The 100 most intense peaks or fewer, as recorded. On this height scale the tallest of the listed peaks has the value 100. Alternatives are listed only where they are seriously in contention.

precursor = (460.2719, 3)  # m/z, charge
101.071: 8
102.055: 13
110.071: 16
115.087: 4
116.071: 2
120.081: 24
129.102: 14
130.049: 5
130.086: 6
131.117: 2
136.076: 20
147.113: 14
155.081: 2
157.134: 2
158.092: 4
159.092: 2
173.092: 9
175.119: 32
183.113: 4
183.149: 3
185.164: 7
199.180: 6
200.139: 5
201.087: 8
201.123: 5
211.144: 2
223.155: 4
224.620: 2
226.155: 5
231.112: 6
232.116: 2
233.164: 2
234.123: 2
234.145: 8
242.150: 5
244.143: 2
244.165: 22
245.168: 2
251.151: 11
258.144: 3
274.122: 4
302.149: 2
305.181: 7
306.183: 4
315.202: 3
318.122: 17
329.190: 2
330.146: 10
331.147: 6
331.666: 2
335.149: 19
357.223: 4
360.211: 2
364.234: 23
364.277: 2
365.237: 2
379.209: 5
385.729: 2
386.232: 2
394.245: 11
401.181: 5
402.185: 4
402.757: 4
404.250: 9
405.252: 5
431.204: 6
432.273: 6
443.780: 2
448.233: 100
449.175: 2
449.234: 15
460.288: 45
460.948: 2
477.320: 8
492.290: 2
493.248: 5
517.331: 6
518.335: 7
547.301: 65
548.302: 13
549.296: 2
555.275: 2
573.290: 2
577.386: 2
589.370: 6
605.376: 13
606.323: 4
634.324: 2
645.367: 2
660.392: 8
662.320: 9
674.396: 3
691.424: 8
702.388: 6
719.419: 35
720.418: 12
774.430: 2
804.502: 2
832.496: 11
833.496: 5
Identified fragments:
175.12	y1
335.15	y2
448.23	y3
224.62	y3++
547.30	y4
774.43	y6
364.23	b3
477.32	b4
605.38	b5
719.42	b6
360.21	b6++
832.50	b7
158.09	y1-NH3
318.12	y2-NH3
431.20	y3-NH3
379.21	y6-NH3++
702.39	b6-NH3
199.18	a2
577.39	a5
691.42	a6
804.50	a7
223.16	internal-IH-CO
242.15	internal-LQ
251.15	internal-IH
274.12	internal-LC(+57.02)
492.29	internal-IHLQ
493.25	internal-HLQN
101.07	immonium Q
110.07	immonium H
365.24	b3 M+1
449.23	y3 M+1
548.30	y4 M+1
549.30	y4 M+2
720.42	b6 M+1
833.50	b7 M+1
Best match: LIHLQNLVLC(+57.02)R (99%)
Elemental formula: C61H107N19O15S
Precursor error: +1.7 ppm
Cleavages seen: 8 of 10
Measured neutral mass: 1377.794 Da
Stretches of unproven order: L1-H3

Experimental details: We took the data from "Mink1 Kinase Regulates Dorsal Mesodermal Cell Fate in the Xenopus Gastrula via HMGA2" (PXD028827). Sample from Xenopus tropicalis. Conditions of this sample: material: whole embryo lysate, soluble fraction; genotype: mink1 crispant; treatment: Cas9 with mink1 sgRNA injection; time: stage 10. Measurements were performed with LTQ Orbitrap Elite as the instrument.